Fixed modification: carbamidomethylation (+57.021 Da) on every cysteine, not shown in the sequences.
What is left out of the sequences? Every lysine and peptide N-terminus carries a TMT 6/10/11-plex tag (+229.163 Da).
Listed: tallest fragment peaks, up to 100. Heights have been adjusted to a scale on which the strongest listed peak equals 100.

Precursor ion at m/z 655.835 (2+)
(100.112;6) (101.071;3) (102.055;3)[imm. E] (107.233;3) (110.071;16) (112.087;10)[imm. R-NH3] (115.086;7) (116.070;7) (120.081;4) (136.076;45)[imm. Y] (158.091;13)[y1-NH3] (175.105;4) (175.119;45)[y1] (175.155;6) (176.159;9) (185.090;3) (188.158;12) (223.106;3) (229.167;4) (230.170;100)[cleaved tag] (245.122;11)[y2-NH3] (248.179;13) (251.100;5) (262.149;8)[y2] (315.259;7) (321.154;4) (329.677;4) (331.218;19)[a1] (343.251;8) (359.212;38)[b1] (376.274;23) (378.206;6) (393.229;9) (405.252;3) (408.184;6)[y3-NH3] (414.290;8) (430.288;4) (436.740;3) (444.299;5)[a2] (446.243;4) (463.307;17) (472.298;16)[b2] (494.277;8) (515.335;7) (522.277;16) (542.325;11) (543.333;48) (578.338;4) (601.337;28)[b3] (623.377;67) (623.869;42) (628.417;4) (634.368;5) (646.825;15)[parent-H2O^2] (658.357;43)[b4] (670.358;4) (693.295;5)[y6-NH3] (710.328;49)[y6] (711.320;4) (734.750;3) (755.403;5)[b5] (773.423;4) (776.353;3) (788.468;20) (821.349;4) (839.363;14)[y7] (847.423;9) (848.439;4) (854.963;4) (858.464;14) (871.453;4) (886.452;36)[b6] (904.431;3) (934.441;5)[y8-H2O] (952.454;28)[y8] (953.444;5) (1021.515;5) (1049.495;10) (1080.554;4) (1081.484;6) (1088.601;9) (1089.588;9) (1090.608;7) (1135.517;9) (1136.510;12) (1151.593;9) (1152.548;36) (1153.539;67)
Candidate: ELEGPMYSR (confidence 0.99)
Modified residues: only the fixed ones
Elemental formula: C54[13C]4H92N13[15N]O18S
Monoisotopic mass: 1309.6539 Da
Bond coverage: 8 of 8
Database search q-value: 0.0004
Protein: SLIT-ROBO Rho GTPase-activating protein 2 (SRGAP2, A0A8V1ACI3)
Position in protein: 686-694
Taxon: Gallus gallus
Observed mass: 1309.655 Da
Order not fixed by the main ion series: none

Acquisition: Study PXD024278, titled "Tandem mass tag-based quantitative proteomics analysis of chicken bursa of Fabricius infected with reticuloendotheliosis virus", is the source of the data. Taxonomy: Gallus gallus. Sample conditions: strain: specific-pathogen-free chicken; material: bursa of Fabricius; fraction: 5. Protease used: trypsin. Which instrument and fragmentation? Q Exactive Plus and HCD.